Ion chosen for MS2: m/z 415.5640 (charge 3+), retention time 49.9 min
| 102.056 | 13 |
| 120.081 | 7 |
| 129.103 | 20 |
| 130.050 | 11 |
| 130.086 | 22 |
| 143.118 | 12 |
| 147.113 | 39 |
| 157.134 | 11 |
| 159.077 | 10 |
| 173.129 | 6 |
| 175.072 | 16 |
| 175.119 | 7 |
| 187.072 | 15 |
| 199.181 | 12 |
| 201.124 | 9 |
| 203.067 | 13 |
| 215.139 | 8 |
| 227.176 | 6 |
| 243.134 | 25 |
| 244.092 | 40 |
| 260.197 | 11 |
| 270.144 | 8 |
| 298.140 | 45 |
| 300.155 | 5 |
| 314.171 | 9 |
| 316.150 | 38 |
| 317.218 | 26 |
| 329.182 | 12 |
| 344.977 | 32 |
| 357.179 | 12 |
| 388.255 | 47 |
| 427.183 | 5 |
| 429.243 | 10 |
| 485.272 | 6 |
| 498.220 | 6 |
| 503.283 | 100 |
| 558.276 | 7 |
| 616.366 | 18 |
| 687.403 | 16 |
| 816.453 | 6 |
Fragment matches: 503.28 [y5] | 388.26 [y4] | 298.14 [b3-18] | 244.09 [int. DAG] | 147.11 [y1] | 316.15 [b3] | 317.22 [y3] | 243.13 [int. LE] | 130.09 [y1-17] | 129.10 [y1-18] | 616.37 [y6] | 687.40 [y7] | 175.07 [a2] | 187.07 [int. DA] | 203.07 [b2] | 102.06 [imm. E] | 199.18 [int. IL-28] | 357.18 [int. IDAG] | 260.20 [y2] | 159.08 [int. DA-28] | 201.12 [int. SI] | 314.17 [int. LEA] | 215.14 [int. LE-28] | 558.28 [b5] | 227.18 [int. IL] | 816.45 [y8] | 485.27 [y5-18] | 173.13 [int. SI-28] | 300.16 [int. AID]
Possible sequences: {"DSILEAIDAGIK": "very strong"}
Formula: C54H93N13O20
Calculated monoisotopic mass: 1243.6660 Da
Backbone bonds with an ion: 10 of 11
Order taken from the database: D1-S2

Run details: The proteins were cleaved with trypsin. Which instrument? Q Exactive.